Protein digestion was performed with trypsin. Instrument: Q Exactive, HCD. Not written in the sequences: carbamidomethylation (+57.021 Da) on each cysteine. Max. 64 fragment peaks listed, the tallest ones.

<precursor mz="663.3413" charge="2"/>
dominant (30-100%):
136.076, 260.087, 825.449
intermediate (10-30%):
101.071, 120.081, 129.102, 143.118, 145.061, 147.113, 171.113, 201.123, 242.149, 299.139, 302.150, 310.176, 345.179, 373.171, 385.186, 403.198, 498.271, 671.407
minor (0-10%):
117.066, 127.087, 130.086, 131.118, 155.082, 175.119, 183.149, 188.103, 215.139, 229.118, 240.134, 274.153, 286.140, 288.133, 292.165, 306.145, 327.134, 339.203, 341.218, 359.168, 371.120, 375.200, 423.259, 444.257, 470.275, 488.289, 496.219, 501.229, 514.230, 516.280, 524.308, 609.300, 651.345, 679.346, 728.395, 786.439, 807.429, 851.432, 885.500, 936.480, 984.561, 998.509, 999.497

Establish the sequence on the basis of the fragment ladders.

The precursor has m/z 663.3413 and charge 2+, which gives a neutral mass of 1324.668 Da.

y ions: C-terminus first, starting mass water plus a proton (19.018):
y1 147.113: +128.095 = K
y2 310.176: +163.063 = Y
y3 423.259: +113.083 = L/I
y4 524.308: +101.049 = T
y6 728.395: +204.087 = a gap consistent with F + G
y7 825.449: +97.054 = P
Remaining mass between the last y ion and MH+: 500.23 = unidentified residues

In the b series, reading runs from the N-terminus and begins at a proton (1.007):
b2 145.061: +144.054 = a gap consistent with G + S
b3 260.087: +115.026 = D
b4 373.171: +113.084 = L/I
b5 501.229: +128.058 = Q

Combined: [144.054 Da]DLQP[204.087 Da]TLYK. These steps give only the mass of each gap. Read L as L or I.

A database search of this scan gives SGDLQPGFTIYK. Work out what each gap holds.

Gap 144.054 -> SG (144.053)
Gap 204.087 -> GF (204.090)
Calculated mass 1324.666 Da; observed 1324.668 Da.

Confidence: near certain
Peak identities: 101.071 -> imm. Q, 117.066 -> a2, 120.081 -> imm. F, 127.087 -> int. PG-CO, 129.102 -> y1-H2O, 130.086 -> y1-NH3, 136.076 -> imm. Y, 145.061 -> b2, 147.113 -> y1, 155.082 -> int. PG, 201.123 -> int. DL-CO, 215.139 -> int. TI, 229.118 -> int. DL, 242.149 -> int. LQ, 260.087 -> b3, 286.140 -> int. GDL, 288.133 -> int. GFT-H2O, 292.165 -> y2-H2O, 302.150 -> int. PGF, 306.145 -> int. GFT, 310.176 -> y2, 339.203 -> int. LQP, 345.179 -> a4, 373.171 -> b4, 403.198 -> int. PGFT, 423.259 -> y3, 501.229 -> b5, 516.280 -> int. PGFTI, 524.308 -> y4, 679.346 -> int. PGFTIY, 728.395 -> y6, 825.449 -> y7, 936.480 -> y8-NH3